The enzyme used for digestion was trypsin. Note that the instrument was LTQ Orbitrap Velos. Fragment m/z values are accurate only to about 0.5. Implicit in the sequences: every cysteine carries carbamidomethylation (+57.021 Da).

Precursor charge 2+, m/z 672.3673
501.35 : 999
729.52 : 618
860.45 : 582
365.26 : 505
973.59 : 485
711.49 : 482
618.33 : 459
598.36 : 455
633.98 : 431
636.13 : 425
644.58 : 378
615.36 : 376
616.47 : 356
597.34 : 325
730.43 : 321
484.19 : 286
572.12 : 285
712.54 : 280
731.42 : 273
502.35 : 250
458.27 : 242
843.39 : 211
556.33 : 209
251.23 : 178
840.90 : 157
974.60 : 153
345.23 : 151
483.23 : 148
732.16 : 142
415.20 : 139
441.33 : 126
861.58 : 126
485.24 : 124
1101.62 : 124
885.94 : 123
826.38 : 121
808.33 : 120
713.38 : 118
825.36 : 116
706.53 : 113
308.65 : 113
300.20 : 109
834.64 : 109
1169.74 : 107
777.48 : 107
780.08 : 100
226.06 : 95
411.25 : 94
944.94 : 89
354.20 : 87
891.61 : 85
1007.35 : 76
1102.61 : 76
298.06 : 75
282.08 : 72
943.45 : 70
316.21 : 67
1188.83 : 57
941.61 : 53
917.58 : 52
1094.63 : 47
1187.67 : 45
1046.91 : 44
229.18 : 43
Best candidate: LKKNMGGLMHSK (very strong, 99%)
Error: -1.0 ppm
Matched intensity: 37%
Bond coverage: 2 of 11
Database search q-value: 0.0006
Stretches of unproven order: L1-N4, M5-M9, H10-K12
Labelled peaks: 354.20 is y3-NH3; 365.26 is y7 2+ or b7 2+; 484.19 is b4 or y4-H2O; 597.34 is b5-H2O or y5-H2O; 598.36 is b5-NH3 or y5-NH3; 615.36 is y5 or b5; 711.49 is b7-H2O; 712.54 is b7-H2O iso1; 729.52 is y7 or b7; 825.36 is b8-NH3; 843.39 is y8-NH3; 860.45 is y8; 861.58 is y8 iso1; 973.59 is b9